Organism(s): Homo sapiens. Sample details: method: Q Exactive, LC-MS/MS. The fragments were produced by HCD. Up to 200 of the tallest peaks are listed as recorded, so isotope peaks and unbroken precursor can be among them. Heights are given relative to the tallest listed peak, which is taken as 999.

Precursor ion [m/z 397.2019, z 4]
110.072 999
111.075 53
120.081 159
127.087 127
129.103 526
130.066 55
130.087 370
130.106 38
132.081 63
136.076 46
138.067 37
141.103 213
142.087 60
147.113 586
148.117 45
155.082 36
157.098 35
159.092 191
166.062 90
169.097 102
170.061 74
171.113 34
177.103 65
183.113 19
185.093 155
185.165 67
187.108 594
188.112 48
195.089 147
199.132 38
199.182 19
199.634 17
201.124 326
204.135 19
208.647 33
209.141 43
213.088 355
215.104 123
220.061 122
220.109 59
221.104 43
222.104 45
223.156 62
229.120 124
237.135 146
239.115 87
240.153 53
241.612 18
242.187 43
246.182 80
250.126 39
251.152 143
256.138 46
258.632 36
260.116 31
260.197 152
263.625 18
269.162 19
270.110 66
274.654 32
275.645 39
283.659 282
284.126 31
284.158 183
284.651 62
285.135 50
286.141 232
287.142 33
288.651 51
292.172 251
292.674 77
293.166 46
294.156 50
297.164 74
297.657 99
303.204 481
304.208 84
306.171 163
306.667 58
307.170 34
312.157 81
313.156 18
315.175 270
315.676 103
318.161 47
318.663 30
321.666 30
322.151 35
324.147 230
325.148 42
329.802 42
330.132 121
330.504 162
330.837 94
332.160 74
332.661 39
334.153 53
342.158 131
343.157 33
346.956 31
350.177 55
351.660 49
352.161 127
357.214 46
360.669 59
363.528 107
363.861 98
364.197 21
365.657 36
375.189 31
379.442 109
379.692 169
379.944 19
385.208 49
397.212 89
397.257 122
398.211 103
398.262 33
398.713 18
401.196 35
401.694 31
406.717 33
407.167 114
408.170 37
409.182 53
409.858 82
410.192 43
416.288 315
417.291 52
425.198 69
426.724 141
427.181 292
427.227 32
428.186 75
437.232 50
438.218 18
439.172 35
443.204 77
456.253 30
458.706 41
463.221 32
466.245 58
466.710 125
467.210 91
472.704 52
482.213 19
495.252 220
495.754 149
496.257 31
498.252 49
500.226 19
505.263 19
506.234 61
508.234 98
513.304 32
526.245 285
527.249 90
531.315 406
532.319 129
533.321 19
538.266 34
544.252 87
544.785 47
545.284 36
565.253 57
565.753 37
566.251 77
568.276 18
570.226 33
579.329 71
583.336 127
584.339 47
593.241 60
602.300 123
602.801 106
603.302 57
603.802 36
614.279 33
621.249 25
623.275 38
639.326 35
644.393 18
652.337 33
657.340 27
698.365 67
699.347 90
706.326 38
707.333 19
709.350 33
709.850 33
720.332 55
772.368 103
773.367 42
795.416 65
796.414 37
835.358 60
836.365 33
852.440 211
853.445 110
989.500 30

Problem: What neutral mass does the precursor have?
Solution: Result 1584.778 Da; calc: (m/z − 1.00728) × 4.

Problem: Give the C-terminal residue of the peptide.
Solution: Lysine, K.

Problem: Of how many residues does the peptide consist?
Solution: Number of residues: 14.

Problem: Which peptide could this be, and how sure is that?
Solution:
1. APDVDVHGPDWHLK: 99%

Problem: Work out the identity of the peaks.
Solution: 147.113 y1 | 260.197 y2 | 199.132 y3^2 | 583.336 y4 | 292.172 y4^2 | 698.365 y5 | 795.416 y6 | 852.440 y7 | 426.724 y7^2 | 989.500 y8 | 495.252 y8^2 | 330.504 y8^3 | 544.785 y9^2 | 363.528 y9^3 | 602.300 y10^2 | 709.350 y12^2 | 379.442 y13^4 | 169.097 b2 | 284.126 b3 | 129.103 y1-H2O | 130.087 y1-NH3 | 242.187 y2-H2O | 283.659 y4-NH3^2 | 141.103 a2 | 270.110 int. GPD | 294.156 int. VHG | 312.157 int. PDV | 330.132 int. DVD | 352.161 int. DVH | 407.167 int. HGPD | 409.182 int. DVHG | 427.181 int. PDVD | 437.232 int. WHL | 439.172 int. DWH | 110.072 Imm-H | 159.092 Imm-W | 111.075 Imm-H+i | 130.106 y1-H2O+i | 148.117 y1+i | 199.634 y3^2+i | 284.158 y4-NH3^2+i | 292.674 y4^2+i | 330.837 y8^3+i | 363.861 y9^3+i | 364.197 y9^3+2i | 379.692 y13^4+i | 379.944 y13^4+2i | 408.170 int. HGPD+i | 427.227 y7^2+i | 428.186 int. PDVD+i | 495.754 y8^2+i | 496.257 y8^2+2i | 545.284 y9^2+i | 584.339 y4+i | 602.801 y10^2+i | 603.302 y10^2+2i | 603.802 y10^2+3i | 709.850 y12^2+i | 796.414 y6+i | 853.445 y7+i